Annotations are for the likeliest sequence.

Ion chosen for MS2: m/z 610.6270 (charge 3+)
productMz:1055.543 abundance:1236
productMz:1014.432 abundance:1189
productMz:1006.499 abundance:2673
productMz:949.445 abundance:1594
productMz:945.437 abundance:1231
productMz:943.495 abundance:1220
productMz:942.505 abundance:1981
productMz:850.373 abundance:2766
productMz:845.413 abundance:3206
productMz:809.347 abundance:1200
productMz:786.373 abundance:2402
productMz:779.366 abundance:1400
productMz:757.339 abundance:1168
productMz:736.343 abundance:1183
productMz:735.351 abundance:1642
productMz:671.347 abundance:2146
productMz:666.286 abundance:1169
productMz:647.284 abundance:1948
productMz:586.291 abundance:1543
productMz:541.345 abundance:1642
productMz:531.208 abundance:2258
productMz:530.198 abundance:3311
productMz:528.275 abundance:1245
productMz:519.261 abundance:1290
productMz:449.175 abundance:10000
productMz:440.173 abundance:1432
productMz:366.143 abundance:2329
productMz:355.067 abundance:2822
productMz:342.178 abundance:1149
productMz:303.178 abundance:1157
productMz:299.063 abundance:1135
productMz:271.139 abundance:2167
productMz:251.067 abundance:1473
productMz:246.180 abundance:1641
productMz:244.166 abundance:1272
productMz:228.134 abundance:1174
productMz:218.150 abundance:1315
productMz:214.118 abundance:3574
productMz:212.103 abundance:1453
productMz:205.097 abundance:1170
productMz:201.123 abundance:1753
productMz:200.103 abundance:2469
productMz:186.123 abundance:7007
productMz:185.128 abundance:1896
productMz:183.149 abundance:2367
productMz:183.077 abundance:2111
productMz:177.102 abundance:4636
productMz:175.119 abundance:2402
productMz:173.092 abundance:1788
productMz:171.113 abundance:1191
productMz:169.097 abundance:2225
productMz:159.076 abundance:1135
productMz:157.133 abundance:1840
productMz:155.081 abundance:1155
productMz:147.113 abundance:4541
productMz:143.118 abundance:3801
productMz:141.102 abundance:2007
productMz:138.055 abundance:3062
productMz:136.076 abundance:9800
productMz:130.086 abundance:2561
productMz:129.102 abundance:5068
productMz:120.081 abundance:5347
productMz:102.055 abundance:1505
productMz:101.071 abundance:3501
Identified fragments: 147.113 y1 +K, 586.291 y6, 845.413 y9 +GTT, 1055.543 y11 +PI, 528.275 y11++, 129.102 y1-H2O, 130.086 y1-NH3, 177.102 y3-H2O++, 155.081 b2-CH4SO, 101.071 imm Q, 102.055 imm E
Leading candidate: AM(+15.99)DQELAPIGTTAGSSHK - weak, 60%
Measured neutral mass: 1828.859 Da

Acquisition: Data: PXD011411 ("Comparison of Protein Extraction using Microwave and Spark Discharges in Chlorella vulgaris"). The sample originates from Chlorella vulgaris. Sample details: material: whole cells; treatment: spark discharge; extract: pellet; time: directly processed. enzyme=trypsin. The measurements used Q Exactive as the mass spectrometer and HCD for fragmentation.